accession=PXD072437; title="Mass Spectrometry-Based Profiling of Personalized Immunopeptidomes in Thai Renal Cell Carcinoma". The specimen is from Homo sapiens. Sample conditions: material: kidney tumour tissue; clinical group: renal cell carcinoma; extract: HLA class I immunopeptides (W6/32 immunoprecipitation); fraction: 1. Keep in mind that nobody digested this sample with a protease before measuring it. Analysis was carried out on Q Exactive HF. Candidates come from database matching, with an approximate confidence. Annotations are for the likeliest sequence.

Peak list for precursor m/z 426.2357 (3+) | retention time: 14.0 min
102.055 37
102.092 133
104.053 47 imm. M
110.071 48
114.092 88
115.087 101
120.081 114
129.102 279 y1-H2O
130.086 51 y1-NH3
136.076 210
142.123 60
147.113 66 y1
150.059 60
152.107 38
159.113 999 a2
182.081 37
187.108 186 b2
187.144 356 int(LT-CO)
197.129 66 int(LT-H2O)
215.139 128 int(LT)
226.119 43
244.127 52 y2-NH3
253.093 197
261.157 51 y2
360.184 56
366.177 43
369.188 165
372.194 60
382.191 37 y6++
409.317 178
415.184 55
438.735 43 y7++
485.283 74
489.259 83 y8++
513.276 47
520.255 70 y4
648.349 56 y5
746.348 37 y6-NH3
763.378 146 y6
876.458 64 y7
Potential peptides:
- SVLTIDKMQNK - 99%
PTMs: none | Theoretical neutral mass: 1275.6857 Da | Mass error: -0.3 ppm | Share of listed intensity explained: 60% | Measured neutral mass: 1275.685 Da | Order not fixed by the main ion series: S1-V2, M8-Q9